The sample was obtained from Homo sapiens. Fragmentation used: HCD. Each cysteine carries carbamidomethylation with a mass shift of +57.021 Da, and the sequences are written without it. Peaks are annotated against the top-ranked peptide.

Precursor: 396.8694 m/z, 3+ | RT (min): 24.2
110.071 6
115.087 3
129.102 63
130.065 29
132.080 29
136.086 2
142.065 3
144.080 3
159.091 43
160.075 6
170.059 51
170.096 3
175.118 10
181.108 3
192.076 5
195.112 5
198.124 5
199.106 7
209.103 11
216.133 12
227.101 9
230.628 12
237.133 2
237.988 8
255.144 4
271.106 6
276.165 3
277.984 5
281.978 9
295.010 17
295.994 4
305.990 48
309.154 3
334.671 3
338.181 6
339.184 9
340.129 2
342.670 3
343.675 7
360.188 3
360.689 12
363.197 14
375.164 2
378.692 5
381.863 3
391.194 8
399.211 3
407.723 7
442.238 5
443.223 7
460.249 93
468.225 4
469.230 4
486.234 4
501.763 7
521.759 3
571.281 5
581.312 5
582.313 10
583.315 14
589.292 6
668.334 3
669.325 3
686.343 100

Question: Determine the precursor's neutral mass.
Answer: The neutral mass is 1187.586 Da, from (m/z − 1.00728) × 3.

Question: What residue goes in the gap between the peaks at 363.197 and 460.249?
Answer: The spacing of 97.052 matches proline (P), whose residue mass is 97.053.

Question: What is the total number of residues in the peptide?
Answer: Peptide length = 10 residues.

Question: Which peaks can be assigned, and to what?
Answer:
175.118 → y1
276.165 → y2
363.197 → y3
460.249 → y4
230.628 → y4(2+)
589.292 → y5
686.343 → y6
343.675 → y6(2+)
407.723 → y7(2+)
501.763 → y9(2+)
375.164 → b3
442.238 → y4-H2O
443.223 → y4-NH3
571.281 → y5-H2O
668.334 → y6-H2O
334.671 → y6-H2O(2+)
399.211 → y7-NH3(2+)
486.234 → b4-NH3
391.194 → precursor-NH3(3+)
198.124 → internal SK-H2O
199.106 → internal PE-CO
216.133 → internal SK
227.101 → internal PE
159.091 → Imm-W

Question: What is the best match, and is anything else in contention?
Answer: WTSKPEPSTR 99%

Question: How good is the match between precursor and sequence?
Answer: With a calculated m/z of 396.8718, the error comes to -6.0 ppm.

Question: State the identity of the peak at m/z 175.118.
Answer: That peak, m/z 175.118, is y1: the last residue (R), charge 1+.

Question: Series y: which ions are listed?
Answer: y1, y2, y3, y4, y5, y6, y7 and y9.

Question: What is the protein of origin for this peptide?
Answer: Tripartite motif-containing protein 16-like protein (TRIM16L, Q309B1), residues 140 to 149; it is shared, with other genes numbering 1.